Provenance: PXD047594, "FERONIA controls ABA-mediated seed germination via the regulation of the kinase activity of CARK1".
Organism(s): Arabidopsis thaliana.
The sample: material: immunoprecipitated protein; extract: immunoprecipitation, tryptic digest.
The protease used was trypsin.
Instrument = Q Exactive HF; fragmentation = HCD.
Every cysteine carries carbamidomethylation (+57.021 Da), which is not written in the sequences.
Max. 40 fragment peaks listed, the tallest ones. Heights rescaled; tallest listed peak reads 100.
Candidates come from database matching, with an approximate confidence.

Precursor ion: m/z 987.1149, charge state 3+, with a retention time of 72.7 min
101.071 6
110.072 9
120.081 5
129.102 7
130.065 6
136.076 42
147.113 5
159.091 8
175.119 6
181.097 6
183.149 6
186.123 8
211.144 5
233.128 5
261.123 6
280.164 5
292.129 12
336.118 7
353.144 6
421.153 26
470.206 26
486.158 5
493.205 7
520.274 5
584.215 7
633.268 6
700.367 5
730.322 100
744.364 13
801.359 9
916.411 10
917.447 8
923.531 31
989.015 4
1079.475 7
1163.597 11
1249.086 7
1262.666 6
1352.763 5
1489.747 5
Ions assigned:
| m/z | ion |
|---|---|
| 147.113 | y(1)+ |
| 520.274 | y(6)+ |
| 744.364 | y(8)+ |
| 336.118 | b(3)+ |
| 129.102 | y(1)-H2O+ |
| 101.071 | imm Q |
| 110.072 | imm H |
| 136.076 | imm Y |
| 159.091 | imm W |
Leading candidate: GDYQPASDATSGWLPLSLYGNSHSAGSAK, carrying a sodium ion in place of a proton (+21.982 Da) at an undetermined site
Estimated confidence: 0.40
Also possible: something unlisted (prob. 0.60)
Measured neutral mass: 2958.323 Da